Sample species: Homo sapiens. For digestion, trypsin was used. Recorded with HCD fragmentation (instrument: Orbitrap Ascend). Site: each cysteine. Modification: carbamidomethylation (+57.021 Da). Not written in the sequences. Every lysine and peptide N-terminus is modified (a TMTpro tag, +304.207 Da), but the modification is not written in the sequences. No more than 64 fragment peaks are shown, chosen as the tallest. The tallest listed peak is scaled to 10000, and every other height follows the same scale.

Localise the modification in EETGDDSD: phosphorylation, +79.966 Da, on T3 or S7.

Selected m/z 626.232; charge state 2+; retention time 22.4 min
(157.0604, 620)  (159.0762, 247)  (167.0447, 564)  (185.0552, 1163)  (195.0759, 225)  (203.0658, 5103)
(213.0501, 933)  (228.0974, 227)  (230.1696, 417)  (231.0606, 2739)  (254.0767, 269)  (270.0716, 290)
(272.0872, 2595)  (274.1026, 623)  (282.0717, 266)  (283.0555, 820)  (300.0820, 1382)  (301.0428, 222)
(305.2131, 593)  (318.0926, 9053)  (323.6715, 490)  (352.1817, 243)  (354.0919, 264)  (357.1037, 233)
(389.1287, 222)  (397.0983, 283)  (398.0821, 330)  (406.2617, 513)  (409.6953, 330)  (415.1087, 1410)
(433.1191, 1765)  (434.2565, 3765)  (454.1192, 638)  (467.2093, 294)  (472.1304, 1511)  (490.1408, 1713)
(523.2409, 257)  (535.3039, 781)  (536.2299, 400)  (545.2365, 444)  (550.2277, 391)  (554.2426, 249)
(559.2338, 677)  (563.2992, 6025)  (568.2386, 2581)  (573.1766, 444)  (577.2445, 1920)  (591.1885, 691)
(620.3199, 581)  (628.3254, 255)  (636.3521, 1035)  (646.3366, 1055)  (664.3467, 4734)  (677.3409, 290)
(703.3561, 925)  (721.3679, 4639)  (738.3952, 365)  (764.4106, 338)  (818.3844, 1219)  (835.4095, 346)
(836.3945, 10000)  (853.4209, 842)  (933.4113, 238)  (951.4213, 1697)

The modification resides on S7; written in full, EETGDDS(+79.97)D. b3 at 664.3467, b4 at 721.3679 and b5 at 836.3945 can be explained by S7 but not by T3.

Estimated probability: 0.99
Matched peaks:
int(TG)	159.0762
y2-H3PO4	203.0658
int(DD)	231.0606
int(TGD)	274.1026
y2	301.0428
tag ion	305.2131
y3-H3PO4	318.0926
int(TGDD)	389.1287
a1	406.2617
y4-H3PO4	433.1191
b1	434.2565
y5-H3PO4	490.1408
a2	535.3039
b2	563.2992
precursor-H3PO4++	577.2445
y6-H3PO4	591.1885
a3	636.3521
b3-H2O	646.3366
b3	664.3467
b4-H2O	703.3561
b4	721.3679
b5-H2O	818.3844
b5	836.3945
b6-H2O	933.4113
b6	951.4213